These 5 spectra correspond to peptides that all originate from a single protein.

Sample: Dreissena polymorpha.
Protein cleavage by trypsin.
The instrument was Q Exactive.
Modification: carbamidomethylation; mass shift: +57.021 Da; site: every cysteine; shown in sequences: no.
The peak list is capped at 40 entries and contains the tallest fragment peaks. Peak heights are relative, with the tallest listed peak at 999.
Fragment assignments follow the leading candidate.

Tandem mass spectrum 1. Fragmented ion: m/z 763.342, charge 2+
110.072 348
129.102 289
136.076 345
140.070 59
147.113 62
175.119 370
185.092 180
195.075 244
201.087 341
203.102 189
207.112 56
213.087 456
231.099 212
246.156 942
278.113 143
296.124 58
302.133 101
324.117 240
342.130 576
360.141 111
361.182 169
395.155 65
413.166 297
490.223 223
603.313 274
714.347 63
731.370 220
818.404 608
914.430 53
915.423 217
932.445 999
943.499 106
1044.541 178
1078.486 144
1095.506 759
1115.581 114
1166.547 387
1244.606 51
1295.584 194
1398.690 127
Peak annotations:
932.45 → y8
246.16 → y2
1095.51 → y9
818.40 → y7
342.13 → b3-H2O
213.09 → b2-H2O
1166.55 → y10
175.12 → y1
136.08 → imm. Y
201.09 → internal-EA
413.17 → b4-H2O
603.31 → y5
490.22 → y4
731.37 → y6
915.42 → y8-NH3
231.10 → b2
1295.58 → y11
203.10 → a2
361.18 → y3
1078.49 → y9-NH3
278.11 → internal-YN
360.14 → b3
302.13 → internal-TEA
714.35 → y6-NH3
914.43 → y8-H2O
Possible identities:
- ETEAYNSQIEDAR - 99%
Further peaks fit a co-eluting peptide: KGPEATGNALENGLR (2+), giving y9 943.50, y10 1044.54, y11 1115.58, y14 1398.69

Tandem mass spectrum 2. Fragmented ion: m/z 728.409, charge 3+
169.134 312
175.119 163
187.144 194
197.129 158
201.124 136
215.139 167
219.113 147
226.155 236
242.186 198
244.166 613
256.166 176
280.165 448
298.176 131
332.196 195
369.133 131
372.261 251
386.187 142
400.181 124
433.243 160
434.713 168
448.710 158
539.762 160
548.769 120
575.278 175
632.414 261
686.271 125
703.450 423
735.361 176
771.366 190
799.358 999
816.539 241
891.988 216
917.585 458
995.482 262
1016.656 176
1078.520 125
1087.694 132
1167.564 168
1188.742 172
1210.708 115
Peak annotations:
799.36 → b7
244.17 → y2
917.59 → y8
280.17 → internal-PVT-H2O
703.45 → y6
169.13 → internal-PV-CO
995.48 → b9
632.41 → y5
372.26 → y3
816.54 → y7
226.16 → y2-H2O
242.19 → internal-LK
332.20 → internal-LAF
187.14 → internal-TL-CO
771.37 → a7
1016.66 → y9
735.36 → b7-CH4SO
575.28 → b11-H2O++
1188.74 → y11
1167.56 → b11
215.14 → internal-TL
433.24 → internal-TLAF
539.76 → b10-H2O++
197.13 → internal-PV
448.71 → b8++
219.11 → internal-AF
201.12 → internal-VT
1087.69 → y10
369.13 → b3
298.18 → internal-PVT
686.27 → b6
1078.52 → b10-H2O
400.18 → b7++
548.77 → b10++
Possible identities:
- ACHLM[+15.9949]GLPVTAVTLAFLKPK - 99%

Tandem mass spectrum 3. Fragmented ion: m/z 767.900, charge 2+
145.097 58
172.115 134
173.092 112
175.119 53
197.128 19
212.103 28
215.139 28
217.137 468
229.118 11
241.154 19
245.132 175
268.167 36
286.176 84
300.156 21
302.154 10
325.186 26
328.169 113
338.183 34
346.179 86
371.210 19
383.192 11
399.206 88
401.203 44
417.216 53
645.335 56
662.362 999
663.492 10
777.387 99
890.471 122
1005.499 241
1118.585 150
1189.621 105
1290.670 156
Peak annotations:
662.36 → y5
217.14 → a2
1005.50 → y8
245.13 → b2
1290.67 → y11
1118.59 → y9
890.47 → y7
328.17 → b3-H2O
173.09 → internal-TA
1189.62 → y10
777.39 → y6
399.21 → b4-H2O
346.18 → b3
286.18 → internal-ITA
145.10 → internal-TA-CO
417.22 → b4
175.12 → y1
401.20 → internal-TALD
268.17 → internal-ITA-H2O
338.18 → y2
215.14 → internal-IT
212.10 → internal-PN
325.19 → internal-PNL
300.16 → internal-ALD
197.13 → internal-IT-H2O
229.12 → internal-LD
Possible identities:
- MITALDLDPNLYR - 99%

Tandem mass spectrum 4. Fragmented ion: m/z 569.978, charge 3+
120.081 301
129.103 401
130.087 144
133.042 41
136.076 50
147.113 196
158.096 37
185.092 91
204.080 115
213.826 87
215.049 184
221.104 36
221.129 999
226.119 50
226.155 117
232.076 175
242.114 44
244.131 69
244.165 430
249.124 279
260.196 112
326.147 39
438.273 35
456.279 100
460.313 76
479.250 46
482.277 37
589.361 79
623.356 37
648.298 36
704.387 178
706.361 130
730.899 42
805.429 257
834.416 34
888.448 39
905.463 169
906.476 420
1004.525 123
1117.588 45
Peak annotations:
221.13 → a2
244.17 → y2
129.10 → y1-H2O
120.08 → imm. F
249.12 → b2
147.11 → y1
704.39 → b6
905.46 → y8
130.09 → y1-NH3
706.36 → y6
1004.53 → y9
226.16 → y2-H2O
456.28 → internal-VDKL
244.13 → internal-DK
888.45 → y8-NH3
326.15 → internal-HST
623.36 → y11++
482.28 → y4
834.42 → y7
Possible identities:
- TFVDKLVAQHSTHPK - 99%

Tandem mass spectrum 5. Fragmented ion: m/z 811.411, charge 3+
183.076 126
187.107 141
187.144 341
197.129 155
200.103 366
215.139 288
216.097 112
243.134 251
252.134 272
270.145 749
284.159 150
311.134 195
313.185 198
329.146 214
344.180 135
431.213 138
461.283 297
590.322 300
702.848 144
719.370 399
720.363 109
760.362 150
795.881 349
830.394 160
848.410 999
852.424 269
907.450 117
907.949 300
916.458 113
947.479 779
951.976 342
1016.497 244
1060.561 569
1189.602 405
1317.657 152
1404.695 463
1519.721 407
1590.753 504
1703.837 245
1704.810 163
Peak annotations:
848.41 → y7
947.48 → y8
270.15 → b3-H2O
1060.56 → y9
1590.75 → y14
1404.70 → y12
1519.72 → y13
1189.60 → y10
719.37 → y6
200.10 → internal-AQ
795.88 → y14++
951.98 → y17++
187.14 → internal-TL-CO
907.95 → y16-NH3++
590.32 → y5
461.28 → y4
215.14 → internal-TL
852.42 → y15++
243.13 → internal-LE
1703.84 → y15
1016.50 → y18++
329.15 → internal-EAQ
313.19 → internal-AQL
311.13 → internal-EAQ-H2O
830.39 → y7-H2O
197.13 → internal-TL-H2O
1317.66 → y11
760.36 → y13++
702.85 → y12++
187.11 → b2
431.21 → internal-STLE
344.18 → internal-TLE
907.45 → y16-H2O++
916.46 → y16++
216.10 → internal-SQ
Possible identities:
- VSTLEAQLADSQELVEEETRGK - 99%

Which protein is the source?
Myosin motor domain-containing protein (DPMN_026642, A0A9D4RDQ0).